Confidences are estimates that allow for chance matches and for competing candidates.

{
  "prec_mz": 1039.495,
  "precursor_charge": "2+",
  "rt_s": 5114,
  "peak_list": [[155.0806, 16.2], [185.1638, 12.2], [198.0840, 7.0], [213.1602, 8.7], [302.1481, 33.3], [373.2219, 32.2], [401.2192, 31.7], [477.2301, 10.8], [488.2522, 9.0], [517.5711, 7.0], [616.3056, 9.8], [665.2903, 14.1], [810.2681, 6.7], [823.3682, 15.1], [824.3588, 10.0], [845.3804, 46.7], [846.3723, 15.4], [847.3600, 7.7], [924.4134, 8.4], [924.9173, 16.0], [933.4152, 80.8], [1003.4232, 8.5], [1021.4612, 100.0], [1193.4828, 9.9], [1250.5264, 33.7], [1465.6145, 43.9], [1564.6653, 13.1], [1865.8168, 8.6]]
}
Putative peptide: VIPGFVSQGGDPTGTGMGGSEK, very likely
Formula: C88H140N24O32S
Calculated monoisotopic mass: 2076.9786 Da
Explained intensity: 75%
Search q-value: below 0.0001
From protein: Peptidyl-prolyl cis-trans isomerase (BATR1942_09585, A0ABM5LY82)
Position in protein: 48-69
Species: Bacillus atrophaeus
Order not fixed by the main ion series: V1-I2, P3-F5, S7-Q8, G9-D11, G14-T15, G16-M17, G18-K22
Fragment annotation: int(PG) 155.0806 | a2 185.1638 | b2 213.1602 | int(PGF) 302.1481 | int(PGFV) 401.2192 | y5 477.2301 | int(PGFVS) 488.2522 | int(PGFVSQ) 616.3056 | y7 665.2903 | y9 823.3682 | y10 924.4134 | y20-NH3 2+ 924.9173 | y20 2+ 933.4152 | y11 1021.4612 | y14 1250.5264 | y16 1465.6145 | y17 1564.6653 | y20 1865.8168

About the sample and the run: The sample was taken from Bacillus atrophaeus ATCC 9372. Conditions of this sample: strain: ATCC 9372; material: spores; extract: SDS-PAGE single band, trypsin digest. Peptides were produced with trypsin as the protease. Data acquired on Q Exactive HF.